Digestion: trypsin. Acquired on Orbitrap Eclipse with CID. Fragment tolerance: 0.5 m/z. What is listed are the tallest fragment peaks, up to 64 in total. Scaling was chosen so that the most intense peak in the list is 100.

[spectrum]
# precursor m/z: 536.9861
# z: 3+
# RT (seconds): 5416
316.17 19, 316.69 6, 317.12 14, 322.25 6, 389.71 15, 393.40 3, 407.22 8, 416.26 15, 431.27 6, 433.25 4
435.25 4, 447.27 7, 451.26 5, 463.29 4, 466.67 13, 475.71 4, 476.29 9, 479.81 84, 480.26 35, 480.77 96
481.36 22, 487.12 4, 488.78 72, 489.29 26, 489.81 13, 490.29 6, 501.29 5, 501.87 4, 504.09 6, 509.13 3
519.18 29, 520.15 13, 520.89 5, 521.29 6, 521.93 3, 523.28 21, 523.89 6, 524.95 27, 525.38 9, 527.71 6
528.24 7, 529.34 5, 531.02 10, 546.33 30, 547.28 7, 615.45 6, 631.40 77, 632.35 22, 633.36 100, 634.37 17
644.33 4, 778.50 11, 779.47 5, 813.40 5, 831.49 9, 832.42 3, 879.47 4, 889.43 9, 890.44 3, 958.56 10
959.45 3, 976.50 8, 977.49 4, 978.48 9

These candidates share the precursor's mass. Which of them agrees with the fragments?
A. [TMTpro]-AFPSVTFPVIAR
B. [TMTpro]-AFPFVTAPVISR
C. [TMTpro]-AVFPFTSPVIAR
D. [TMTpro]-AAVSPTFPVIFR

Answer: D

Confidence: very high
Identified fragments: 316.17 (y5++), 322.25 (y2), 389.71 (y6++), 407.22 (b6-H2O++), 416.26 (b6++), 435.25 (y3), 447.27 (b2), 479.81 (y8-H2O++), 480.77 (b7-H2O++), 488.78 (y8++), 531.02 (precursor-H2O+++), 546.33 (b3), 547.28 (b3 13C), 615.45 (b4-H2O), 631.40 (y5), 632.35 (y5 13C), 633.36 (b4), 634.37 (b4 13C), 778.50 (y6), 779.47 (y6 13C), 831.49 (b6), 832.42 (b6 13C), 879.47 (y7), 976.50 (y8), 977.49 (y8 13C), 978.48 (b7)